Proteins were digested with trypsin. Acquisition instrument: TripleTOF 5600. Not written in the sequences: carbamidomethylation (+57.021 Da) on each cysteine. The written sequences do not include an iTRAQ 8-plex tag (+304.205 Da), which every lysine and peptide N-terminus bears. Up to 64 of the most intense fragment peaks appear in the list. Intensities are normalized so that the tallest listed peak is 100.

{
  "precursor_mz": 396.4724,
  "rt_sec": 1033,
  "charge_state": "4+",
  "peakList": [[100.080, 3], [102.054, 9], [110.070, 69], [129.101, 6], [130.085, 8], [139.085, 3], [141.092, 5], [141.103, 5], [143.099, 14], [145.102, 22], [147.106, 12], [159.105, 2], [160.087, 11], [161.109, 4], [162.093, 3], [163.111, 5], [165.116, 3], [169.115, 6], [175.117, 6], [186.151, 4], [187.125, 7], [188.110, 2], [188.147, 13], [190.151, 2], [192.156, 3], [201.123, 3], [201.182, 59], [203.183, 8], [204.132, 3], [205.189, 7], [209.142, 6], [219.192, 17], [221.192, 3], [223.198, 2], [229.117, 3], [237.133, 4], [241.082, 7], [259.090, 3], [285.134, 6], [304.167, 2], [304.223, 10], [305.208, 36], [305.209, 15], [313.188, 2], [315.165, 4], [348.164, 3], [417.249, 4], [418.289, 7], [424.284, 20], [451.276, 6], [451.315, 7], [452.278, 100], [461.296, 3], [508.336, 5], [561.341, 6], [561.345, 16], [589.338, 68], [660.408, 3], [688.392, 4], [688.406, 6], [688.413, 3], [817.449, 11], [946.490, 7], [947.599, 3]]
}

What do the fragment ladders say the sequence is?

For precursor m/z 396.4724 and charge 4+: neutral mass 1581.860 Da.

Take a proton (1.007) as the start and read the b series from the N-terminus:
b1 452.278: +451.271 = F with the terminal +304.21
b2 589.338: +137.060 = H
b3 688.406: +99.068 = V
b4 817.449: +129.043 = E
b5 946.490: +129.041 = E
Remainder from the last b ion to MH+ minus water: 618.37 = a gap that fits K(+304.21) + W (order open)

That gives FHVEE{618.37}; these steps do not settle the rest.

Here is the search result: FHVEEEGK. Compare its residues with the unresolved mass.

618.37 = EGK[iTRAQ8plex] (calculated 618.364)
Peptide mass: 1581.861 Da (calculated).

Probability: 0.99
Ions assigned: y1+ 451.315; y2+ 508.336; b1+ 452.278; b2+ 589.338; b3+ 688.406; b4+ 817.449; b5+ 946.490; a1+ 424.284; a2+ 561.345; a3+ 660.408; int. VE-CO 201.123; int. VE 229.117; int. HV 237.133; int. EE-H2O 241.082; int. EE 259.090; Imm-E 102.054; Imm-H 110.070; cleaved tag 305.209